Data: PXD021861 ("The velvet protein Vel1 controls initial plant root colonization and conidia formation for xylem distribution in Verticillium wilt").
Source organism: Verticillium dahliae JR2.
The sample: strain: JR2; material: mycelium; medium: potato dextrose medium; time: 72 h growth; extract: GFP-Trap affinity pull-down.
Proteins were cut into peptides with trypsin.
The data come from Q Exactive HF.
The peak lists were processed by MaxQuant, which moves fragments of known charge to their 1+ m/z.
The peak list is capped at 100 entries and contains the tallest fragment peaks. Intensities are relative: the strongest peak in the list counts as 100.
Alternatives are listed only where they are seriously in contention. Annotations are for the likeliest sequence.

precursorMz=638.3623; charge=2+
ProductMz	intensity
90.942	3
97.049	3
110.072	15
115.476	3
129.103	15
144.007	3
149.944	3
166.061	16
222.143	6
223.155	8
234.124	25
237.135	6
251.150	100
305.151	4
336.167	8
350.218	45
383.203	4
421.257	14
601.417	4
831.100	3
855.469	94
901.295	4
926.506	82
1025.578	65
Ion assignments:
m/z 855.47: y8
m/z 926.51: y9 +A
m/z 1025.58: y10 +V
m/z 251.15: b2 +LH
m/z 350.22: b3 +V
m/z 421.26: b4 +A
m/z 383.20: y3-NH3
m/z 223.16: a2
m/z 237.14: HV internal
m/z 110.07: H immonium
ID: LHVAPISGTPQR (prob. 0.90)
PTMs: none | Calculated monoisotopic mass: 1274.7095 Da | Error: +0.4 ppm